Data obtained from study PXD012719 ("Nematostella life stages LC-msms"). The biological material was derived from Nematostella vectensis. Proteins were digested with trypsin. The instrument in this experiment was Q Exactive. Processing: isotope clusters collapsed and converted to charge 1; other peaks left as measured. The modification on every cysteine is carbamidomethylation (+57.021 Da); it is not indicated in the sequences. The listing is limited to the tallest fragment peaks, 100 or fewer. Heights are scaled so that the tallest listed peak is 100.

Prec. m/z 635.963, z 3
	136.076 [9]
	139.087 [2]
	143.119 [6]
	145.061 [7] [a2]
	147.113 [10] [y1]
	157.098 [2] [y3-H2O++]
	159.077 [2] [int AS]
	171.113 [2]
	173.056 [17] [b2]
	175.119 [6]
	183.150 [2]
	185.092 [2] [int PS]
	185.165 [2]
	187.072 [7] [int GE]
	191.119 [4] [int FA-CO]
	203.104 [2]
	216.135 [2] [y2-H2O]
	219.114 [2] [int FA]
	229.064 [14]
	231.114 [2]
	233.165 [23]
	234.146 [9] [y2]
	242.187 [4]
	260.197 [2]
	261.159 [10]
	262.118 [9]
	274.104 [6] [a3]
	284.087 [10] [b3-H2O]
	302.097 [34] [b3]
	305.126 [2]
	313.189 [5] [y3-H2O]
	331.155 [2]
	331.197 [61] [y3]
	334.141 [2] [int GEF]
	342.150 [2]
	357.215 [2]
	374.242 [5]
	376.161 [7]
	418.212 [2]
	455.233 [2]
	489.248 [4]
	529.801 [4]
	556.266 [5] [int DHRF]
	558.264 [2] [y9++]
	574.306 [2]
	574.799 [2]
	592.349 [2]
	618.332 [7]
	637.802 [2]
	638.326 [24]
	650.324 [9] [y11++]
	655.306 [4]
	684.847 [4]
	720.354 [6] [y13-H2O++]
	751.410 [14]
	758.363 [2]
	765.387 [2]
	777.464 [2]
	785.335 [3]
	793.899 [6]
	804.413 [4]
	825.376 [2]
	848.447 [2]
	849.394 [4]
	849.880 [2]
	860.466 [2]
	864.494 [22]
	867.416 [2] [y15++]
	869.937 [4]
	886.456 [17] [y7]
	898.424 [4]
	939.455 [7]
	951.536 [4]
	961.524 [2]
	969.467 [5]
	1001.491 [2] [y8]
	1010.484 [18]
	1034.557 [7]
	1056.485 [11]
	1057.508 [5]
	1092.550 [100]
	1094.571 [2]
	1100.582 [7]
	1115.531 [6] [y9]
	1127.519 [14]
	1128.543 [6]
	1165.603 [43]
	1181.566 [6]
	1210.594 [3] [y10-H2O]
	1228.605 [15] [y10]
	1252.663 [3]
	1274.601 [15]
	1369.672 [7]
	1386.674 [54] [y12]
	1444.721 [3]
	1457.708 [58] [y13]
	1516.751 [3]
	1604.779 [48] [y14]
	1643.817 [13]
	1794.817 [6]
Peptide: DGEFASAINDHRFDPSK, very strong, 99%
Modified residues: none; Elemental formula: C82H120N24O29; Theoretical neutral mass: 1904.8653 Da; Matched intensity: 43%; Protein: Phytanoyl-CoA dioxygenase (NEMVEDRAFT_v1g238707, A7RJA0); Taxon: Nematostella vectensis; Observed mass: 1904.867 Da; Order taken from the database: D1-G2, H11-D14